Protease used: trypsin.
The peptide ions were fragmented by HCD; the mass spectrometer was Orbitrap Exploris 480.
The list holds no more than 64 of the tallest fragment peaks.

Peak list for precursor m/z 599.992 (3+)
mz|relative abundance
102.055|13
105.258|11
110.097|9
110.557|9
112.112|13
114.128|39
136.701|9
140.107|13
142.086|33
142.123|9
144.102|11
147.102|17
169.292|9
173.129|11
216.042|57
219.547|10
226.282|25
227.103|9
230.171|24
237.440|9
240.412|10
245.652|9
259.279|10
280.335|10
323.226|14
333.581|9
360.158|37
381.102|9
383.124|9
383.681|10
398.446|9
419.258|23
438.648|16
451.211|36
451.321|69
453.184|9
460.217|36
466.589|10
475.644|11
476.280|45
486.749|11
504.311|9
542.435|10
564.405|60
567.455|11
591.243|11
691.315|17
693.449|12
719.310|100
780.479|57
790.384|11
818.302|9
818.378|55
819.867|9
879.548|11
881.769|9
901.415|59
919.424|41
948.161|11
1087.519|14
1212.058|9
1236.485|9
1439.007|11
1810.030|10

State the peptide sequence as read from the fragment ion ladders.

The precursor has m/z 599.992 and charge 3+, which gives a neutral mass of 1796.954 Da.

In the y series, reading runs from the C-terminus and begins at water plus a proton (19.018):
y1 451.321: +432.303 = K(+304.21)
y2 564.405: +113.084 = L/I
y3 693.449: +129.044 = E
y4 780.479: +87.030 = S
y5 879.548: +99.069 = V
Interval from the last y ion to the full peptide (MH+): 918.41 = a stretch of undetermined residues

The b series is read from the N-terminus and starts from a proton (1.007):
b1 419.258: +418.251 = N with the terminal +304.21
b2 476.280: +57.022 = G
b3 719.310: +243.030 = Y(+79.97)
b4 818.378: +99.068 = V
b5 919.424: +101.046 = T

Match = [TMTpro]-NGY[Phospho]VTVSEIK[TMTpro], mass (calc.) = 1796.957 Da. The mass differences alone cannot distinguish L from I.

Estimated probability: 99%
Peak identities: 102.06 (immonium E); 216.04 (immonium Y(ph)); 419.26 (b1); 451.32 (y1); 476.28 (b2); 564.41 (y2); 691.32 (a3); 693.45 (y3); 719.31 (b3); 780.48 (y4); 790.38 (a4); 818.38 (b4); 879.55 (y5); 901.42 (b5-18); 919.42 (b5); 1087.52 (b7-18)